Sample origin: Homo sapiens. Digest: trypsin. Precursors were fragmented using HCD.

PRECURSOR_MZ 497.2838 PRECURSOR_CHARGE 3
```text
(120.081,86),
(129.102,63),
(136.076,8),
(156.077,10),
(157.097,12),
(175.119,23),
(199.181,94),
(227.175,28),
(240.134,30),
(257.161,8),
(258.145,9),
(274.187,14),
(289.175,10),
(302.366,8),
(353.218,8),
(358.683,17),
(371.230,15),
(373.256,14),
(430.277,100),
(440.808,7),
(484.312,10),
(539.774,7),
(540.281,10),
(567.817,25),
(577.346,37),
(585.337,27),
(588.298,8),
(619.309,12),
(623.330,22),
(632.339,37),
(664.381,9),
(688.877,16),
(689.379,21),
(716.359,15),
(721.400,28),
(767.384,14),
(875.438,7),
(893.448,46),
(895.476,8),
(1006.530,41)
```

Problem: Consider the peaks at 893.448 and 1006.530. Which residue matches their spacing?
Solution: Between the peaks lies a gap of 113.082, matching leucine or isoleucine (L/I), for which the residue mass is 113.084.

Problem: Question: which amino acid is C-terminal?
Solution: R (arginine).

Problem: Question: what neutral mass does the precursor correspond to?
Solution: Subtract 1.00728 from the m/z and multiply the result by 3: 1488.830 Da.

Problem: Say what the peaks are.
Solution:
175.119	y1
274.187	y2
373.256	y3
430.277	y4
577.346	y5
289.175	y5²⁺
664.381	y6
721.400	y7
893.448	y9
1006.530	y10
567.817	y11²⁺
632.339	y12²⁺
688.877	y13²⁺
227.175	b2
484.312	b4
257.161	y2-NH3
875.438	y9-H2O
623.330	y12-H2O²⁺
199.181	a2
129.102	internal-GV-CO
157.097	internal-GV
240.134	internal-EK-H2O
258.145	internal-EK
353.218	internal-LEK-H2O
371.230	internal-LEK
120.081	imm F
689.379	y13²⁺+i

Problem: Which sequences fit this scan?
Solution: LLEKLGDGSFGVVR
Probability correct: 99%
Not ruled out: n/a